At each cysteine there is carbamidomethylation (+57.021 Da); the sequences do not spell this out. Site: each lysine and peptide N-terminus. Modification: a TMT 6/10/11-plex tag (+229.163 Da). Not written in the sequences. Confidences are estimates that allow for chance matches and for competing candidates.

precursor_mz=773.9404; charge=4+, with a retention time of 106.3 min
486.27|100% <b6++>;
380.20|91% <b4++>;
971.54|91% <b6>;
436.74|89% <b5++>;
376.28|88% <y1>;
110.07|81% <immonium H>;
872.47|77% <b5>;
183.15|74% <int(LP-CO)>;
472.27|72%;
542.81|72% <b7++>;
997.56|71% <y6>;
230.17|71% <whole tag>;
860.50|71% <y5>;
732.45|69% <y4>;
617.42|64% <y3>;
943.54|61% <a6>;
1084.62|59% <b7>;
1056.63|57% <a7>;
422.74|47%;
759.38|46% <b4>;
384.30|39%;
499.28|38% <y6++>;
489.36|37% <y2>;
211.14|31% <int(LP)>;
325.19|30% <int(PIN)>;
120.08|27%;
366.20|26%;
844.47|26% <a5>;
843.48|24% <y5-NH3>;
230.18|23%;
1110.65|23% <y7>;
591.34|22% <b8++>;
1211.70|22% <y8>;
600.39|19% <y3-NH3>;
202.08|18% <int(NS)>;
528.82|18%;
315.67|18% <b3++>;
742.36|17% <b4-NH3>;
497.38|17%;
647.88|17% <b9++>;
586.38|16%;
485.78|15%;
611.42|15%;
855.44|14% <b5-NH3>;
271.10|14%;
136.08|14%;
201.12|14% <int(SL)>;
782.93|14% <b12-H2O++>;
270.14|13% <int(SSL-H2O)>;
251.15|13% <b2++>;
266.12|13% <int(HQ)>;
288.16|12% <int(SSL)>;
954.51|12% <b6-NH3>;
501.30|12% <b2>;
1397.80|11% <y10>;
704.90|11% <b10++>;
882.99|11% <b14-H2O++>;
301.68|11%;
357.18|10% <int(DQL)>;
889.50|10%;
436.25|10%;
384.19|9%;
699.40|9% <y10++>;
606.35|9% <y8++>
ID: RDEELVLPINSSLSVTLHQDQLK
How sure: very high
Mods: only the fixed ones
Intensity explained: 83%
Source protein: Diphosphomevalonate decarboxylase (MVD, P53602)
Taxon: Homo sapiens
Measured neutral mass: 3091.732 Da

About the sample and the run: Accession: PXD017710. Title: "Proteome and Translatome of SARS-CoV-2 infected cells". The analysed material came from Homo sapiens. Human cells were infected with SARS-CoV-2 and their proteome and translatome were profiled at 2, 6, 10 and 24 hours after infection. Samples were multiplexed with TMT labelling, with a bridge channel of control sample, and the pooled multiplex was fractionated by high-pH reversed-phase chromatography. The sample: run type: fraction series; material: cells; fraction: 7. Proteolysis was carried out with trypsin. Precursors were fragmented using HCD; instrument: Q Exactive HF.